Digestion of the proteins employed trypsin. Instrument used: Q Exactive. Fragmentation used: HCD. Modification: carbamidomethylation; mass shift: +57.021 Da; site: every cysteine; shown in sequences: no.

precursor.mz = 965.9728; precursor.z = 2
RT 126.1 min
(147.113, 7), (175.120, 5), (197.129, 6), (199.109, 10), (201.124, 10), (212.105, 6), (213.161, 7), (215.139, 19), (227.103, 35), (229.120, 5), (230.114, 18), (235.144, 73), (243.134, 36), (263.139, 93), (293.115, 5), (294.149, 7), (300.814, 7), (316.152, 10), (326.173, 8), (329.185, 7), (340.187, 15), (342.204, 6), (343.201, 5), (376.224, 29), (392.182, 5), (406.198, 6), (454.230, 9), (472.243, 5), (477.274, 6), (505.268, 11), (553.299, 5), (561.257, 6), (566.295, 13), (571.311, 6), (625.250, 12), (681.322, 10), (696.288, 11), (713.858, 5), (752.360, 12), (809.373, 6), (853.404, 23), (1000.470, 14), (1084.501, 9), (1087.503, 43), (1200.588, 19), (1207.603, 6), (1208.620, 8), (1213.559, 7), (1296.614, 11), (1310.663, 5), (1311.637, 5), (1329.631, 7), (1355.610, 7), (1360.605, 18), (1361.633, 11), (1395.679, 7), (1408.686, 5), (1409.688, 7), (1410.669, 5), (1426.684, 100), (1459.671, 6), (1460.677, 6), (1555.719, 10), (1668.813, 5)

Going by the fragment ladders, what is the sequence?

From precursor m/z 965.9728 and charge 2+, the neutral mass comes to 1929.931 Da.

y series, read from the C-terminus, beginning at water plus a proton (19.018):
y1 147.113: +128.095 = K
y 566.295: +419.182 = a gap (residues unknown)
y 681.322: +115.027 = D
y 752.360: +71.038 = A
y 853.404: +101.044 = T
y 1000.470: +147.066 = F
y 1087.503: +87.033 = S
y 1200.588: +113.085 = L/I
y 1329.631: +129.043 = E
y 1426.684: +97.053 = P
y 1555.719: +129.035 = E
y 1668.813: +113.094 = L/I
Mass difference, last y ion to MH+: 262.13 = a mass that would fit V + Y

b series, N-terminal residue first, counted from a proton (1.007):
b2 263.139: +262.132 = a mass that would fit V + Y
b3 376.224: +113.085 = L/I
b4 505.268: +129.044 = E

That gives <262.132>LEPELSFTAD<419.182>K; these steps do not settle the rest. Each L may be isoleucine.

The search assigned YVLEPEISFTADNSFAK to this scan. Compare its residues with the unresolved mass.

262.132: YV, 262.132 by calculation
419.182: NSFA, 419.180 by calculation
Peptide mass: 1929.936 Da (calculated).

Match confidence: high
Peak assignments:
147.113 → y1
199.109 → EP-CO internal
201.124 → y2-NH3
213.161 → VL internal
215.139 → LE-CO internal
227.103 → EP internal
235.144 → a2
243.134 → LE internal
263.139 → b2
340.187 → LEP internal
342.204 → VLE internal
376.224 → b3
477.274 → a4
505.268 → b4
566.295 → y5
681.322 → y6
752.360 → y7
853.404 → y8
1000.470 → y9
1087.503 → y10
1200.588 → y11
1311.637 → y12-H2O
1329.631 → y12
1408.686 → y13-H2O
1409.688 → y13-H2O M+1
1426.684 → y13
1555.719 → y14
1668.813 → y15